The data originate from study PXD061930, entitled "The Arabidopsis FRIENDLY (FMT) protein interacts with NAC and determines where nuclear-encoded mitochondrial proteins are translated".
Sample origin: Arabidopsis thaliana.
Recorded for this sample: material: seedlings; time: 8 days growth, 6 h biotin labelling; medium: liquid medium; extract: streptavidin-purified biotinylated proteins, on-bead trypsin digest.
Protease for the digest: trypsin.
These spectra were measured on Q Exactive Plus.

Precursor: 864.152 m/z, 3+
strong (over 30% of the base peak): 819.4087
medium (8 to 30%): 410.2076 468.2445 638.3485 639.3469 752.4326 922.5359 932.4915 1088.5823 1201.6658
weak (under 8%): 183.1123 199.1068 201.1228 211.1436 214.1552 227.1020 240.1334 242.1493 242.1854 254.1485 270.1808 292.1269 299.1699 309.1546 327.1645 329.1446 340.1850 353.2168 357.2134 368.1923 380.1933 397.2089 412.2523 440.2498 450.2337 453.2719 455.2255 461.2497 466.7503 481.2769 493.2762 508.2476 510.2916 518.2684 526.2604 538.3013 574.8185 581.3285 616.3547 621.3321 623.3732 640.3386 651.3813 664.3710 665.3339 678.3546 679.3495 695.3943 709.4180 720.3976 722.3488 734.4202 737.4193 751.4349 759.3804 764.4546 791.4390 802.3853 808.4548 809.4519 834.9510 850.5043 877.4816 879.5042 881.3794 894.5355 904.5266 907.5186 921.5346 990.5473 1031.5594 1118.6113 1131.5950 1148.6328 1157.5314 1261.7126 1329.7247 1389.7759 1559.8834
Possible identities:
  ISAPAAQLGLPELQLGVIPGFGGTQR 0.99
Chemical formula: C117H192N32O34
Theoretical neutral mass: 2589.4279 Da
Precursor neutral mass: 2589.434 Da
Residues whose order the peaks leave open: I1-S2, A3-A5, A6-Q7, P11-E12, G23-R26
Peak assignments: y4 = 461.2497; y5 +G = 518.2684; y6 +F = 665.3339; y7 +G = 722.3488; y8 +P = 819.4087; y8++ = 410.2076; y9 +I = 932.4915; y9++ = 466.7503; y10 +V = 1031.5594; y11 +G = 1088.5823; y12 +L = 1201.6658; y13 +Q = 1329.7247; y16++ +PEL = 834.9510; b2 +IS = 201.1228; b5 +APA = 440.2498; b7 +AQ = 639.3469; b8 +L = 752.4326; b9 +G = 809.4519; b10 +L = 922.5359; b12 +PE = 1148.6328; b13 +L = 1261.7126; b14 +Q = 1389.7759; b16 +LG = 1559.8834; y8-NH3 = 802.3853; b2-H2O = 183.1123; b3-H2O = 254.1485; b6-H2O = 493.2762; b7-H2O = 621.3321; b8-H2O = 734.4202; b9-H2O = 791.4390; b10-H2O = 904.5266; b12-NH3 = 1131.5950; a5 = 412.2523; a10 = 894.5355; int(PE-CO) = 199.1068; int(LP) = 211.1436; int(QL-CO) = 214.1552; int(PE) = 227.1020; int(APA) = 240.1334; int(QL) = 242.1493; int(LGV) = 270.1808; int(QLG) = 299.1699; int(SAPA) = 327.1645; int(LPE) = 340.1850; int(PAAQ) = 368.1923; int(GLPE) = 397.2089; int(LPEL) = 453.2719; int(PELQ) = 468.2445; int(PAAQL) = 481.2769; int(PAAQLG) = 538.3013; int(PELQL) = 581.3285; int(PELQLG) = 638.3485